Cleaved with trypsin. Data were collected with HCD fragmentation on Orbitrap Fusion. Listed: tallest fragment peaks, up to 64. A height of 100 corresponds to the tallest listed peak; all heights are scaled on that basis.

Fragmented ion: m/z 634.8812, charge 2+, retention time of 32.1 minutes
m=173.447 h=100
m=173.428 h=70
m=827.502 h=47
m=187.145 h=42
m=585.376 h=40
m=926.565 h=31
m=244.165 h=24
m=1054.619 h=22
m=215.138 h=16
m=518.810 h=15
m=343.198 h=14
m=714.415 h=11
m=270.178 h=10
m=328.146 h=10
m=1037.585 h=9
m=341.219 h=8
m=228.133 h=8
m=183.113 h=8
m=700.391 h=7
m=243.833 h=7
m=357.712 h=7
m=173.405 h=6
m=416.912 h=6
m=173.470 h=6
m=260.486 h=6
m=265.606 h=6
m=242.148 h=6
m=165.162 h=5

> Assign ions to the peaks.
y5 (585.376), y6 +E (714.415), y6^2+ (357.712), y7 +I (827.502), y8 +V (926.565), y9 +Q (1054.619), b2 +TI (215.138), b3 +Q (343.198), y9-17 (1037.585), y9-18^2+ (518.810), a2 (187.145), int QV (228.133), int IQ (242.148), int IQV (341.219)

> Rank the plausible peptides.
TIQVIEPLSLR
Est. probability: 99%

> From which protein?
Transcriptional regulator, DeoR family (CD630_31440, Q184Y0), residues 294 to 304.